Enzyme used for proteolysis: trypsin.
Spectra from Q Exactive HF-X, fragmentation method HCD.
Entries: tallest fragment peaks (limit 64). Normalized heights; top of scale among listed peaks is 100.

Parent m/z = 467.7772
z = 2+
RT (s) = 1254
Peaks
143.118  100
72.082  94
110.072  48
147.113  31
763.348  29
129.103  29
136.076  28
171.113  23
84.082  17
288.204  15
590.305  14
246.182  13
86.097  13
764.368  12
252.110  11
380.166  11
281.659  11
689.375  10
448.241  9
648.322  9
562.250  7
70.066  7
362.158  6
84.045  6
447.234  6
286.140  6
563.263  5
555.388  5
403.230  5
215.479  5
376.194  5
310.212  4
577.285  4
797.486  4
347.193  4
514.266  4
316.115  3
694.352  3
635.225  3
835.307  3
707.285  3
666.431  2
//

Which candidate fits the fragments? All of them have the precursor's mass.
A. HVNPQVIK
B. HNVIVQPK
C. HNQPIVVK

C - HNQPIVVK.

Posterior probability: 99%
What each peak is:
| m/z | ion |
|---|---|
| 70.066 | P immonium |
| 72.082 | V immonium |
| 84.045 | Q-NH3 immonium |
| 84.082 | K-NH3 immonium |
| 86.097 | L/I immonium |
| 110.072 | H immonium |
| 129.103 | y1-H2O |
| 147.113 | y1 |
| 246.182 | y2 |
| 252.110 | b2 |
| 310.212 | int. PIV |
| 362.158 | b3-H2O |
| 380.166 | b3 |
| 555.388 | y5 |
| 590.305 | b5 |
| 689.375 | b6 |
| 797.486 | y7 |
Probable second peptide in the scan: AVDAETAEK (2+), giving b2 171.113, b3 286.140, y3 347.193, y4 448.241, y5 577.285, y6 648.322, y7 763.348